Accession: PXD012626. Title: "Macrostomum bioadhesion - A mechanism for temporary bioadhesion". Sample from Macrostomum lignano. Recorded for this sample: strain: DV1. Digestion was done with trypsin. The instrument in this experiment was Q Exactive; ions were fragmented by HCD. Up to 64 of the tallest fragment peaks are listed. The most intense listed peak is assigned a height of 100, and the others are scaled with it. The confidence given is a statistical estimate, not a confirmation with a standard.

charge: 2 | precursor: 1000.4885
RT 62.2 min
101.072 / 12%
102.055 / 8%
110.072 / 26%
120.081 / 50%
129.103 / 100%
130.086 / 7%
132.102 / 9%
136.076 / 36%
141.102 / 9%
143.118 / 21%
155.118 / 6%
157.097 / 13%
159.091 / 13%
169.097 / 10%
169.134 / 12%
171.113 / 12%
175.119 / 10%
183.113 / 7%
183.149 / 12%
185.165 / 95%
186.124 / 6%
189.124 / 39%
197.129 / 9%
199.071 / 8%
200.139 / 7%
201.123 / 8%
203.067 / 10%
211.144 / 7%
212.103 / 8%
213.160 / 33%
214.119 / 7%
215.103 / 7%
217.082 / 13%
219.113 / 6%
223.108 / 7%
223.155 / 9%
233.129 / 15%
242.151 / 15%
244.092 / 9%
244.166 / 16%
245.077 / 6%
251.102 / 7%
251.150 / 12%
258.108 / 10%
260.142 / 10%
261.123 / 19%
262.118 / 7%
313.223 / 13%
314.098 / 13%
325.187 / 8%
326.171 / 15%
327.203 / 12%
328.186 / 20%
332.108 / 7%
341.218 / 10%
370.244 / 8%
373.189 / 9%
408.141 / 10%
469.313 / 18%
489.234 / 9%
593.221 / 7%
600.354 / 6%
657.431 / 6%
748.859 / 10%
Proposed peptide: LVDSENFDEYMKALGVGL [0.65]
Neutral mass: 1998.962 Da
Explained peaks:
102.055  imm. E
120.081  imm. F
132.102  y1
136.076  imm. Y
171.113  y2-H2O
185.165  a2
189.124  y2
213.160  b2
214.119  int GVG
242.151  int ALG
313.223  int KAL
314.098  int DSE-H2O
327.203  y4-H2O
328.186  b3
332.108  int DSE
341.218  int ALGV
370.244  int KALG
408.141  int DEY
657.431  y7